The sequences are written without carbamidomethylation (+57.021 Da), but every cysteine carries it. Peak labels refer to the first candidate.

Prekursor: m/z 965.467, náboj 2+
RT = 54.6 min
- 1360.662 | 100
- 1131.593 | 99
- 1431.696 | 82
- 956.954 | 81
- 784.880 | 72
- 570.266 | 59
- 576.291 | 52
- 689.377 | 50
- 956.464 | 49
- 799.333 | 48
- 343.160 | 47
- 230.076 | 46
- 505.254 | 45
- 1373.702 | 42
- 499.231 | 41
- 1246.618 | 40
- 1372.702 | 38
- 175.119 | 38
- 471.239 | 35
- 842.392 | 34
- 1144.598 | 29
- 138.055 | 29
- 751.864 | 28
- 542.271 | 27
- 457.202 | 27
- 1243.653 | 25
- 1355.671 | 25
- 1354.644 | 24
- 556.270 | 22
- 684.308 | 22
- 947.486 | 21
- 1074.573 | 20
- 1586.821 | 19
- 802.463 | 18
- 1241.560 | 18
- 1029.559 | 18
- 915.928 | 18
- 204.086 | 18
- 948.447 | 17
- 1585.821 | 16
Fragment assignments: 175.119 -> y1, 505.254 -> y4, 576.291 -> y5, 689.377 -> y6, 802.463 -> y7, 1074.573 -> y10, 1131.593 -> y11, 1246.618 -> y12, 1360.662 -> y13, 1431.696 -> y14, 784.880 -> y15++, 842.392 -> y16++, 915.928 -> y17++, 499.231 -> b4, 570.266 -> b5, 684.308 -> b6, 799.333 -> b7, 1241.560 -> b12, 1354.644 -> b13, 542.271 -> a5, 956.464 -> parent-H2O++, 956.954 -> parent-NH3++, 230.076 -> int(ND)
Call: VFDHANDGGSQILAGCLR (almost certain, 99%)
Modifications: only the fixed ones | Chemical formula: C81H128N26O27S | Monoisotopic mass: 1928.9163 Da | Cleavages seen: 13 of 17 | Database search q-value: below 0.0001 | Taxon: Nasonia vitripennis | Precursor neutral mass: 1928.919 Da

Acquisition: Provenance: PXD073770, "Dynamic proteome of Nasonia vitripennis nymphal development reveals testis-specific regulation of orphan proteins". The biological material was derived from Nasonia vitripennis. Enzyme: trypsin. Spectrometer: Q Exactive HF.